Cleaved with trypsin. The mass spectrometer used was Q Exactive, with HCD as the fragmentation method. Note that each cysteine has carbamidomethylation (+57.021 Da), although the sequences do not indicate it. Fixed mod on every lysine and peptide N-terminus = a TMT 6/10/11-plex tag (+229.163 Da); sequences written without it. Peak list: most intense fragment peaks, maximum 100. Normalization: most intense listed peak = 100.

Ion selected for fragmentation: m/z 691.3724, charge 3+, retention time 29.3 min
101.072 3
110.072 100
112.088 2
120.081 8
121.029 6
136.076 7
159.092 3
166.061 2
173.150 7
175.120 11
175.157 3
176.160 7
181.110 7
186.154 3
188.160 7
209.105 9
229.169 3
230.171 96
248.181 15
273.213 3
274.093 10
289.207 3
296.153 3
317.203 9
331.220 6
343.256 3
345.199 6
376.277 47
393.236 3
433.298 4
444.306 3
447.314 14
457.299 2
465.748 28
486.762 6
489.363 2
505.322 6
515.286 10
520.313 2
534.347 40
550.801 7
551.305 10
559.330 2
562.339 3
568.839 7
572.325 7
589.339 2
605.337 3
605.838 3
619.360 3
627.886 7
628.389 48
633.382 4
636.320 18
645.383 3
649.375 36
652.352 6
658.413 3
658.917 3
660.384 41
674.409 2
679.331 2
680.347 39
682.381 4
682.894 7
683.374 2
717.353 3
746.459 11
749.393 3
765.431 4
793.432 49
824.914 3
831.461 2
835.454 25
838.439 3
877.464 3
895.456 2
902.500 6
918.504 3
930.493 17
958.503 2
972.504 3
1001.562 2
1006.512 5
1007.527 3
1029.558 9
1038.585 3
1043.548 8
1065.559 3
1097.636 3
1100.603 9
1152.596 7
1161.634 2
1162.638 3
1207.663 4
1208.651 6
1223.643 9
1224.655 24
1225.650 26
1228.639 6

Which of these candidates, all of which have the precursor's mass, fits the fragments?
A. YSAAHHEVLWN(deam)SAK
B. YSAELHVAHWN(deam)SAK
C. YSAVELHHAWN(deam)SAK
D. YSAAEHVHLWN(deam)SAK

B, namely YSAELHVAHWN(deam)SAK.

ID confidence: 99%
Ions assigned:
m/z 376.28: y1 +K
m/z 447.31: y2 +A
m/z 534.35: y3 +S
m/z 649.38: y4 +N(deam)
m/z 835.45: y5 +W
m/z 972.50: y6 +H
m/z 486.76: y6^2
m/z 1043.55: y7 +A
m/z 393.24: b1 +Y
m/z 551.31: b3 +SA
m/z 680.35: b4 +E
m/z 793.43: b5 +L
m/z 930.49: b6 +H
m/z 465.75: b6^2
m/z 1029.56: b7 +V
m/z 515.29: b7^2
m/z 1100.60: b8 +A
m/z 550.80: b8^2
m/z 652.35: a4
m/z 902.50: a6
m/z 1001.56: a7
m/z 181.11: internal AH-CO
m/z 209.11: internal AH
m/z 110.07: H immonium
m/z 136.08: Y immonium
m/z 159.09: W immonium
m/z 230.17: cleaved tag